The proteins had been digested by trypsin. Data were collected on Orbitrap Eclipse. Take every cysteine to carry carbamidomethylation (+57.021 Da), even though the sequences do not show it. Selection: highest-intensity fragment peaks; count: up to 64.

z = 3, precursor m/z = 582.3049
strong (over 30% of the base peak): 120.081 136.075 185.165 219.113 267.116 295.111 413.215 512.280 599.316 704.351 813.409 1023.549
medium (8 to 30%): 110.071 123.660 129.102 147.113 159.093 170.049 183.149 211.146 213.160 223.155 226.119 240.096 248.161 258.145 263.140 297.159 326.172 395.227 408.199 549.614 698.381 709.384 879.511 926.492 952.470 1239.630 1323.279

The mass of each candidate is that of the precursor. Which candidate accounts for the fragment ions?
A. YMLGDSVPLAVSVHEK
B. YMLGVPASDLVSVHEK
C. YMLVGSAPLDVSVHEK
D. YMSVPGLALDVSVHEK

C, that is, YMLVGSAPLDVSVHEK.

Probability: 99%
Ion assignments: [(147.113, "y1"), (413.215, "y3"), (512.280, "y4"), (599.316, "y5"), (698.381, "y6"), (813.409, "y7"), (926.492, "y8"), (1023.549, "y9"), (295.111, "b2"), (408.199, "b3"), (129.102, "y1-H2O"), (258.145, "y2-H2O"), (704.351, "b7-H2O"), (267.116, "a2"), (183.149, "int(PL-CO)"), (185.165, "int(LV-CO)"), (211.146, "int(PL)"), (213.160, "int(LV)"), (326.172, "int(PLD)"), (110.071, "H immonium"), (136.075, "Y immonium")]